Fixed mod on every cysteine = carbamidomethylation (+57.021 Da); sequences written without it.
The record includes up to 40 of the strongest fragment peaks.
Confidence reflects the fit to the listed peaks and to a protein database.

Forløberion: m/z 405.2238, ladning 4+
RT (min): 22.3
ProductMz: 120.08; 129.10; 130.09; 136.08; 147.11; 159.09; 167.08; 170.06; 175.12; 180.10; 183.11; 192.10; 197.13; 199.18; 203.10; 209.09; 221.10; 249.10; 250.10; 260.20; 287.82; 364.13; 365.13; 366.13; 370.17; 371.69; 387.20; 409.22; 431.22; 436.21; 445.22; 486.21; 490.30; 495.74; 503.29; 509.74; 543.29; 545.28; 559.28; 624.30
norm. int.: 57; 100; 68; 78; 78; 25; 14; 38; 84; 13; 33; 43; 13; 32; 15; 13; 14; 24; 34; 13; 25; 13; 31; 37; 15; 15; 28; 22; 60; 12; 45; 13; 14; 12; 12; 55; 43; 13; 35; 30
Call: KN(-nh3)GERPSHEVQIIK [toss-up]
Precursor neutral mass: 1616.866 Da
Annotation: 129.10 [y1-18]; 130.09 [y1-17]; 147.11 [y1]; 209.09 [b2-17]; 260.20 [y2]; 436.21 [b8-18^2]; 445.22 [b8^2]; 509.74 [b9^2]; 559.28 [b10^2]

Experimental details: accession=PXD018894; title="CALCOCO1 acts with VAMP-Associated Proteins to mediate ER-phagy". Source species: Homo sapiens. For digestion, trypsin was used. Fragment spectra were generated by HCD and measured on Q Exactive.